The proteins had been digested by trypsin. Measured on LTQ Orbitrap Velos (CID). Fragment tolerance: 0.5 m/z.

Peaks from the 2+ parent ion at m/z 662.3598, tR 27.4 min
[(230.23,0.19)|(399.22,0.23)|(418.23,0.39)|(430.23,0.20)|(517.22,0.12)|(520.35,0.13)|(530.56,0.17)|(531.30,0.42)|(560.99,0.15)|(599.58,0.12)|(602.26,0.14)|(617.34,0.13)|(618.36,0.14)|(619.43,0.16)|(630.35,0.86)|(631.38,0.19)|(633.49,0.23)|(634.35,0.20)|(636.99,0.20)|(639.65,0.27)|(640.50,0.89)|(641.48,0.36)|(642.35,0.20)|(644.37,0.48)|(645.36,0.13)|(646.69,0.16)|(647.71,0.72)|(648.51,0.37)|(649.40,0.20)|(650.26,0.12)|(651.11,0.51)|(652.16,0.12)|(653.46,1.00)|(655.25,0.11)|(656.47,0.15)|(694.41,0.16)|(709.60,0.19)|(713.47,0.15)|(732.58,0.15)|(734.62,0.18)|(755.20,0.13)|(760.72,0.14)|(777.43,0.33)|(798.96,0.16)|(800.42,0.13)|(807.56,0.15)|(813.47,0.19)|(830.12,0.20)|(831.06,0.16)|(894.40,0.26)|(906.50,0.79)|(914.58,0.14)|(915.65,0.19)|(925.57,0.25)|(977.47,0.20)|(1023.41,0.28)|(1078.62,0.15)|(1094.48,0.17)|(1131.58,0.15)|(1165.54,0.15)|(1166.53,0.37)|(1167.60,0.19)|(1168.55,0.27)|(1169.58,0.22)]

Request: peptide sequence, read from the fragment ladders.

Since the precursor at m/z 662.3598 has charge 2+, its neutral mass is 1322.705 Da.

y ladder, read from the C-terminal end, beginning with water plus a proton (19.018):
y 418.23: +399.21 = an unassigned stretch
y 694.41: +276.18 = possibly E + F, or E + M(+15.99), or L/I + Y
y 807.56: +113.15 = L/I
y 894.40: +86.84 = S
y 1023.41: +129.01 = E
The last y ion falls 300.30 short of MH+, which corresponds to A with the terminal +229.16

b series from the N-terminal end, starting value H+ (1.007):
b2 430.23: +429.22 = possibly A + E, or L/I + S, or T + V, after taking off the terminal +229.16
b3 517.22: +86.99 = S
b4 630.35: +113.13 = L/I
b5 777.43: +147.08 = F
b6 906.50: +129.07 = E
b7 977.47: +70.97 = A
b8 1078.62: +101.15 = T
From the final b ion to the full peptide (MH+, water subtracted): 227.08 = possibly A + R, or L/I + N, or Q + V

That gives (tmt)-AESLFEAT<gap 227.08>; these steps do not settle the rest. Any L could be I.

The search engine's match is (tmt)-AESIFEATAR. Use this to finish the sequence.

AR accounts for the 227.08 gap (calc. 227.138).
Peptide mass: 1322.703 Da (calculated).

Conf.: 99%
Peak assignments: y4 at 418.23, b2 at 430.23, b3 at 517.22, a4 at 602.26, b4 at 630.35, b4 iso1 at 631.38, precursor-H2O++ at 653.46, y6 at 694.41, b5 at 777.43, y7 at 807.56, y8 at 894.40, b6 at 906.50, b7 at 977.47, y9 at 1023.41, b8 at 1078.62, b9-H2O at 1131.58